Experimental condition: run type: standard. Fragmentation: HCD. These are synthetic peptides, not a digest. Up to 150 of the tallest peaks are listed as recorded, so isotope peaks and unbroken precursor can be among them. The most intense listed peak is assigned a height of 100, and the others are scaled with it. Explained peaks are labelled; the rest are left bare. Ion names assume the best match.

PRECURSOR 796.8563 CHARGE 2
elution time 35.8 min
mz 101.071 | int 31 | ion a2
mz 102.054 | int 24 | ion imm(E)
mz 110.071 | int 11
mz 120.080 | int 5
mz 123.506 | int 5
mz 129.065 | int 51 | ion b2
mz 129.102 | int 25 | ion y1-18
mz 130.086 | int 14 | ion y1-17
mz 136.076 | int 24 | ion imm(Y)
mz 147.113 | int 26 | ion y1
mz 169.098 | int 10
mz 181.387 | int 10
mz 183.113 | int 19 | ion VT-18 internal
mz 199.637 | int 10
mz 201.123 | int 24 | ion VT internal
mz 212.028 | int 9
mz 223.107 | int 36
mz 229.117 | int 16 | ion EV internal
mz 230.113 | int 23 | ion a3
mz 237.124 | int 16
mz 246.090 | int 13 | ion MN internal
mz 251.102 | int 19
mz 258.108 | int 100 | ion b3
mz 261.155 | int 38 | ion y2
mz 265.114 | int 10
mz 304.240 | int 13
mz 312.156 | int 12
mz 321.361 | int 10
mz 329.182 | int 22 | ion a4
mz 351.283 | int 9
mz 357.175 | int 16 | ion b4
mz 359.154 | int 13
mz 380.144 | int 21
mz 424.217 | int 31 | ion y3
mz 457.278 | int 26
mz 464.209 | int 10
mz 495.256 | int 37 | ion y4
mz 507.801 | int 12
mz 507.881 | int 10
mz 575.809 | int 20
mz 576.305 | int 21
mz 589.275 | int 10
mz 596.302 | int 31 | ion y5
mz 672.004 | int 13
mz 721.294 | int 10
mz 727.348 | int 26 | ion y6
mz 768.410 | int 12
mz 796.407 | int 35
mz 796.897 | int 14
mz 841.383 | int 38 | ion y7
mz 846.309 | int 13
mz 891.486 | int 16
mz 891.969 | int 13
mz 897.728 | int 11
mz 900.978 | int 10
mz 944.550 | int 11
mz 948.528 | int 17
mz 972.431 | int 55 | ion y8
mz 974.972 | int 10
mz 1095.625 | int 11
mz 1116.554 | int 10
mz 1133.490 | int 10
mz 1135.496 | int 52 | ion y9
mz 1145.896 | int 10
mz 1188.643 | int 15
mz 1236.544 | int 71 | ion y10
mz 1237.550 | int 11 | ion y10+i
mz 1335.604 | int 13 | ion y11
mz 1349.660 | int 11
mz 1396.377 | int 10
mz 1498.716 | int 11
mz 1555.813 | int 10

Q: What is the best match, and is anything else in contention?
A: GAEVTYMNMTAYNK
Posterior probability: 0.99